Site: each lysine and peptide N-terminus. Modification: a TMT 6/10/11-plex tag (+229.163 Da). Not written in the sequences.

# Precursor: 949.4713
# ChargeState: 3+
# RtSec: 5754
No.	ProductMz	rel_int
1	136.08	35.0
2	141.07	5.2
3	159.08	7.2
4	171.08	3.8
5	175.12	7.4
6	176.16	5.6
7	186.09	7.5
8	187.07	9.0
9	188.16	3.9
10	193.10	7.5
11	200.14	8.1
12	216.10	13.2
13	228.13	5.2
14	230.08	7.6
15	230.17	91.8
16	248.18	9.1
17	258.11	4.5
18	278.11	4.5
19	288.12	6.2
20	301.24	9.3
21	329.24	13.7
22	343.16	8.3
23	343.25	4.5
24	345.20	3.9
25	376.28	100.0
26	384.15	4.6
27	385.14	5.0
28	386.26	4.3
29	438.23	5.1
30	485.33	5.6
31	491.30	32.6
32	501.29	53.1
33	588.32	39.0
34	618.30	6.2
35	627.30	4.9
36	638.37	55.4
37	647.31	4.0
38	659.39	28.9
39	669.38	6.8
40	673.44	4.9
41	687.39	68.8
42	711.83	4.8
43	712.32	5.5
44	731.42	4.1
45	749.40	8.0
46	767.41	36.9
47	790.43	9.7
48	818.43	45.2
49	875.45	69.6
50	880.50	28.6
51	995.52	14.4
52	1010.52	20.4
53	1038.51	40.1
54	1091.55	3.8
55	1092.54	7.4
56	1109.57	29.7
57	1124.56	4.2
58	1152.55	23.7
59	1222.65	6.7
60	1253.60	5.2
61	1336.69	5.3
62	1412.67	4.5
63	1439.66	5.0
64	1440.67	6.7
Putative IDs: {"VGDSVMGYNTGEANINDLEFDK": "high"}
Theoretical neutral mass: 2845.3846 Da
Precursor mass error: +2.6 ppm
From protein: 60S ribosomal export protein NMD3 (Nmd3, O46050)
Observed mass: 2845.392 Da
Stretches of unproven order: G11-E12
Assigned peaks: [(136.08, "imm Y"), (141.07, "internal TG-H2O"), (159.08, "internal TG"), (186.09, "internal AN"), (187.07, "internal GE"), (200.14, "internal NI-CO"), (216.10, "internal NT"), (228.13, "internal NI"), (230.08, "internal ND"), (230.17, "intact tag"), (258.11, "internal GEA"), (278.11, "internal YN"), (288.12, "internal TGE"), (301.24, "a1"), (329.24, "b1"), (343.16, "internal IND"), (376.28, "y1"), (386.26, "b2"), (491.30, "y2"), (501.29, "b3"), (588.32, "b4"), (638.37, "y3"), (659.39, "a5"), (669.38, "b5-H2O"), (687.39, "b5"), (749.40, "y4-H2O"), (767.41, "y4"), (790.43, "a6"), (818.43, "b6"), (875.45, "b7"), (880.50, "y5"), (995.52, "y6"), (1010.52, "a8"), (1038.51, "b8"), (1091.55, "y7-H2O"), (1092.54, "y7-NH3"), (1109.57, "y7"), (1124.56, "a9"), (1152.55, "b9"), (1222.65, "y8"), (1253.60, "b10"), (1336.69, "y9"), (1439.66, "b12"), (1440.67, "b12 M+1")]

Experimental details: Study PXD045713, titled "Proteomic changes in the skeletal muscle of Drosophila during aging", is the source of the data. Sample source (organism): Drosophila melanogaster. Sample conditions: run type: fraction series; strain: w1118; material: thorax (skeletal muscle), male; mixed conditions: age 1 week and 8 weeks; fraction: 9. The protein sample was treated with trypsin for digestion. Recorded with HCD fragmentation (instrument: Orbitrap Fusion).